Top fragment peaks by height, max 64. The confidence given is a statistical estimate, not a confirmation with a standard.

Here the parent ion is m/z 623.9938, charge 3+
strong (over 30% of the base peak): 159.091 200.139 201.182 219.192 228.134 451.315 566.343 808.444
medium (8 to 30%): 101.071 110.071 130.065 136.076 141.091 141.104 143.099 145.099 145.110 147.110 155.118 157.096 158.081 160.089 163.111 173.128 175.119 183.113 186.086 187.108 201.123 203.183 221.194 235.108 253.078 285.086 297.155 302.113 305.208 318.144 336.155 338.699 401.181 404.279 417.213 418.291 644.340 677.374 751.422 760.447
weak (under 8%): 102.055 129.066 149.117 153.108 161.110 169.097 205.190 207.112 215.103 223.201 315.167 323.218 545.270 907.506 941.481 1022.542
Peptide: NISFTVWDVGGQDK(+304.21)
Posterior probability: 99%
Mods: an iTRAQ 8-plex tag on K14; Elemental formula: C77[13C]7H128N21[15N]O26; Theoretical neutral mass: 1868.9575 Da; Mass error: +1.1 ppm; Cleavages seen: 8 of 13; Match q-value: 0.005; Measured neutral mass: 1868.960 Da
Annotation: imm(Q) (101.071); imm(W) (159.091); a2 (200.139); b2 (228.134); b3-H2O (297.155); b3 (315.167); SFT-H2O internal (318.144); SFT internal (336.155); y3-H2O^2 (338.699); VWD internal (401.181); y1 (451.315); b5-H2O (545.270); y2 (566.343); b6-H2O (644.340); y3-NH3 (677.374); y4 (751.422); y5 (808.444); y6 (907.506); y7 (1022.542)

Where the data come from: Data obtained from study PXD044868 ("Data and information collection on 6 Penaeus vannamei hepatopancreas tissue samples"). Species: Penaeus vannamei. Conditions of this sample: material: hepatopancreas; treatment: white spot syndrome virus infection; time: 12 h post infection. enzyme=trypsin. MS used: Q Exactive HF.